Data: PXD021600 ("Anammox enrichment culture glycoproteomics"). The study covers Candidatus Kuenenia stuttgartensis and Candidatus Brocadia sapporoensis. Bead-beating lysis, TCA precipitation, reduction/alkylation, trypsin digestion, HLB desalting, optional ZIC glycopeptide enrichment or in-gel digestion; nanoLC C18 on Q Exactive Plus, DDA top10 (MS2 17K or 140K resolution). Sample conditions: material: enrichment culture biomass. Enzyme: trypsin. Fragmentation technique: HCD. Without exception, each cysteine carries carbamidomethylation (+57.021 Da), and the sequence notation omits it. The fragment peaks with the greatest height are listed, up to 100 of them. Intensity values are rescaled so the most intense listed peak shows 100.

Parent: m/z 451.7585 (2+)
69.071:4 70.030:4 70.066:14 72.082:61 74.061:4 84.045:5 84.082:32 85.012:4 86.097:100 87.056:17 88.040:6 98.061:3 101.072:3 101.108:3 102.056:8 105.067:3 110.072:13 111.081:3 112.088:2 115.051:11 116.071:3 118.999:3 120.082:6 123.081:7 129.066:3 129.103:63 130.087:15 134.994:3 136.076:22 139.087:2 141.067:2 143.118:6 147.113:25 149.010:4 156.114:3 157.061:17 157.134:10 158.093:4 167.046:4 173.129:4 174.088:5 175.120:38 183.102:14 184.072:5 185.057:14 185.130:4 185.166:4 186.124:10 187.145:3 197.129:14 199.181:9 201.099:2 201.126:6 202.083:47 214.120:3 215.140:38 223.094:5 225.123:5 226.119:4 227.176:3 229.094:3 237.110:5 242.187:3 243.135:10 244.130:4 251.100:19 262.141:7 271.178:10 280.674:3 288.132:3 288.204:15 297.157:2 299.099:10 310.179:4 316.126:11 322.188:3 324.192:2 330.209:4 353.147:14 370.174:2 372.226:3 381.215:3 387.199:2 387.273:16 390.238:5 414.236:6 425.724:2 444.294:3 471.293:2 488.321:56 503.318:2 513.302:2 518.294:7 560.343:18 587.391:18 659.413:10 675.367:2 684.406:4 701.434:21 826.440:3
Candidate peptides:
- SNNVTVIR	confident
Formula: C37H67N13O13; Calculated mass: 901.4981 Da; Explained intensity: 47%; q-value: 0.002; Measured neutral mass: 901.502 Da; Termini: one end was not made by the enzyme; Stretches of unproven order: S1-N2
Marked peaks: 72.082 is immonium V, 74.061 is immonium T, 86.097 is immonium L/I, 87.056 is immonium N, 112.088 is immonium R-NH3, 158.093 is y(1)-NH3, 173.129 is internal-VT-CO, 174.088 is a(2), 175.120 is y(1), 184.072 is b(2)-H2O, 185.057 is b(2)-NH3, 186.124 is internal-NV-CO, 201.099 is internal-NN-CO, 201.126 is internal-VT, 202.083 is b(2), 214.120 is internal-NV, 229.094 is internal-NN, 271.178 is y(2)-NH3, 288.132 is a(3), 288.204 is y(2), 299.099 is b(3)-NH3, 316.126 is b(3), 387.273 is y(3), 414.236 is internal-NVTV, 471.293 is y(4)-NH3, 488.321 is y(4), 587.391 is y(5), 684.406 is y(6)-NH3, 701.434 is y(6)